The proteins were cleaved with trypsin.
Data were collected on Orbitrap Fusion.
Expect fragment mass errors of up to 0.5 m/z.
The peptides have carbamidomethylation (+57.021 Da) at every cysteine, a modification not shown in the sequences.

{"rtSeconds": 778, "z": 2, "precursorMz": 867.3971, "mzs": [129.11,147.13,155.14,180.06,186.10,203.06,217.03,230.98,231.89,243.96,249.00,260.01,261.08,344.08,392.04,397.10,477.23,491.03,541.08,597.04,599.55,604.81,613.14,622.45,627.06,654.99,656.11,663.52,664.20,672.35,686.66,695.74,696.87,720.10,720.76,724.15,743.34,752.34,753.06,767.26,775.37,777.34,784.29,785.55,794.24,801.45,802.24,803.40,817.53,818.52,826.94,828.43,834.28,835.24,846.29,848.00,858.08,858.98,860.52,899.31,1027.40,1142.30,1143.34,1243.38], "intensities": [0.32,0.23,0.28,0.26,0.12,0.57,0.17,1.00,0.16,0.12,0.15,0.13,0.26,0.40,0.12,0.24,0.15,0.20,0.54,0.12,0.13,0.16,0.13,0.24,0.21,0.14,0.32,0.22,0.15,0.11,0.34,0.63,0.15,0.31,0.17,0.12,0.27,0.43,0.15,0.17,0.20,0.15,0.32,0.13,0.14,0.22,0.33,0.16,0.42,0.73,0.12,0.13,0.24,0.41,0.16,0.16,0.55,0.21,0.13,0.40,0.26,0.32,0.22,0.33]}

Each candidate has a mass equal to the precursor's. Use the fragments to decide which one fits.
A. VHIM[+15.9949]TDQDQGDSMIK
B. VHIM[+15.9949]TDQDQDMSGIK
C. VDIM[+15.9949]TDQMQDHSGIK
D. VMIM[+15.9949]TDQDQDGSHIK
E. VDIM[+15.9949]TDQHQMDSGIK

It's D: VMIM[+15.9949]TDQDQDGSHIK.

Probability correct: 0.99
Assigned peaks:
m/z 147.13: y1
m/z 203.06: a2
m/z 230.98: b2
m/z 260.01: y2
m/z 344.08: b3
m/z 397.10: y3
m/z 491.03: b4
m/z 541.08: y5
m/z 622.45: y11(2+)
m/z 656.11: y6
m/z 695.74: y12(2+)
m/z 752.34: y13(2+)
m/z 767.26: y7-NH3
m/z 784.29: y7
m/z 794.24: b14(2+)
m/z 835.24: b7
m/z 858.08: prec-H2O(2+)
m/z 899.31: y8
m/z 1027.40: y9
m/z 1142.30: y10
m/z 1143.34: y10+i
m/z 1243.38: y11